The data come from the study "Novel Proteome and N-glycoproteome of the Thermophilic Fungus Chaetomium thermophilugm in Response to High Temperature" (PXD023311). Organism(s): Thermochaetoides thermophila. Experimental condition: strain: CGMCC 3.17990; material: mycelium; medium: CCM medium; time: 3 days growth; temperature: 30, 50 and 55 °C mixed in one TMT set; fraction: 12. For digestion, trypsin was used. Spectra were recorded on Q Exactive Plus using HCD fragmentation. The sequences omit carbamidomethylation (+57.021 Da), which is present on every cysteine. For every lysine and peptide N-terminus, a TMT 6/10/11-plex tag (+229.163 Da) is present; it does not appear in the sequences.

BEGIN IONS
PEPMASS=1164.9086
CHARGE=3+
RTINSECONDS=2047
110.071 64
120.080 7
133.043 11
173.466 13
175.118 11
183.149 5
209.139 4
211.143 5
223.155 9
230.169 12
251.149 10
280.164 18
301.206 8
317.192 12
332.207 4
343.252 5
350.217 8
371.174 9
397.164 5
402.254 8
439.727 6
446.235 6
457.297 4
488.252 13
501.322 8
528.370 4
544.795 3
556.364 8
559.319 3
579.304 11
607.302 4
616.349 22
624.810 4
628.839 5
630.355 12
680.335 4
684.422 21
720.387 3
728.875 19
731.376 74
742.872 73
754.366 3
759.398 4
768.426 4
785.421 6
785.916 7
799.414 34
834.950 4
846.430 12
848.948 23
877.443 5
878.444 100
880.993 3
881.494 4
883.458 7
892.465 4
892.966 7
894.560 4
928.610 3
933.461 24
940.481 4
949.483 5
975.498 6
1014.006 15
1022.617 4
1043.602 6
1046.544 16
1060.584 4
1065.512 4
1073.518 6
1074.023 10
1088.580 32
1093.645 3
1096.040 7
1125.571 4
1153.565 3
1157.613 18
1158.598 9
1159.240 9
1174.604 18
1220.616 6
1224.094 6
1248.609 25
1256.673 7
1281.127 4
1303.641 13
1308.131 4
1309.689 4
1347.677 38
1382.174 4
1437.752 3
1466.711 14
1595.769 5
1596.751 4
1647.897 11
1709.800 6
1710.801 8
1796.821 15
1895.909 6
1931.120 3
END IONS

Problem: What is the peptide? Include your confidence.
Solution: ATVDDFPLCVHLVSNEYEQLSSEALEAAR [0.99]

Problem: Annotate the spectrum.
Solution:
110.071	immonium H
120.080	immonium F
133.043	immonium C(cam)
175.118	y1
183.149	internal PL-28
211.143	internal PL
223.155	internal HL-28
230.169	whole tag
251.149	internal HL
280.164	y5(2+)
301.206	b1
317.192	y3
350.217	internal VHL
371.174	internal PLC
397.164	internal CVH
402.254	b2
446.235	y4
501.322	b3
559.319	y5
607.302	internal PLCVH
616.349	b4
630.355	y6
720.387	internal PLCVHL
731.376	b5
742.872	b11(2+)
759.398	y7
799.414	b12(2+)
846.430	y8
848.948	b13(2+)
878.444	b6
883.458	b14-18(2+)
892.465	b14(2+)
892.966	b14(2+) 13C
933.461	y9
940.481	b15-18(2+)
949.483	b15(2+)
975.498	b7
1014.006	b16(2+)
1046.544	y10
1060.584	a8
1073.518	y19(2+)
1074.023	y19(2+) 13C
1088.580	b8
1159.240	parent-17(3+)
1174.604	y11
1220.616	a9
1224.094	b19(2+)
1248.609	b9
1303.641	y12
1308.131	y23(2+)
1347.677	b10
1466.711	y13
1596.751	y28(2+)
1709.800	y15
1710.801	y15 13C
1796.821	y16
1895.909	y17